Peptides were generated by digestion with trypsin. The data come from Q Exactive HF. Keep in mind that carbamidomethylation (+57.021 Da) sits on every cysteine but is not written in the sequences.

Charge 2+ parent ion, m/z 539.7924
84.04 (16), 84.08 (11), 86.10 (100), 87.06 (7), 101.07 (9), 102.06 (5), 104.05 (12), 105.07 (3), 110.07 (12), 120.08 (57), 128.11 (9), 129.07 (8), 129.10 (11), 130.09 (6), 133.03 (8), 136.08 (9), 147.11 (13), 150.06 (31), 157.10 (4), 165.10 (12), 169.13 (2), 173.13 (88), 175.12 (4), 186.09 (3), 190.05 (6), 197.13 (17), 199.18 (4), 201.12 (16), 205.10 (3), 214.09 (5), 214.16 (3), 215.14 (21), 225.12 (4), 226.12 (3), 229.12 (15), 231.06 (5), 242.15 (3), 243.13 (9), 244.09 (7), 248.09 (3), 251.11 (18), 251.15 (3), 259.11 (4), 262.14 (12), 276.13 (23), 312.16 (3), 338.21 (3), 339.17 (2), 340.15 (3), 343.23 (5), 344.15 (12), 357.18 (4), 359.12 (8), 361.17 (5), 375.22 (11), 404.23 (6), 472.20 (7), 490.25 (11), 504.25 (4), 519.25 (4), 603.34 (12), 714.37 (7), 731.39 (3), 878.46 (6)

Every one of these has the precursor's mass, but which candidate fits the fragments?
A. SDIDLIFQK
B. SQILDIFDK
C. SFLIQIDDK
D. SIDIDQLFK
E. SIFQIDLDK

Choose E, SIFQIDLDK.

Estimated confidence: 99%
Fragment ions: 84.04 immonium Q-NH3; 84.08 immonium K-NH3; 86.10 immonium L/I; 101.07 immonium Q; 120.08 immonium F; 129.10 y_1-H2O; 130.09 y_1-NH3; 147.11 y_1; 173.13 a_2; 201.12 b_2; 214.16 int(QI-CO); 229.12 int(ID); 242.15 int(QI); 262.14 y_2; 276.13 int(FQ); 344.15 int(DLD); 357.18 int(QID); 375.22 y_3; 490.25 y_4; 504.25 int(FQID); 603.34 y_5; 714.37 y_6-NH3; 731.39 y_6; 878.46 y_7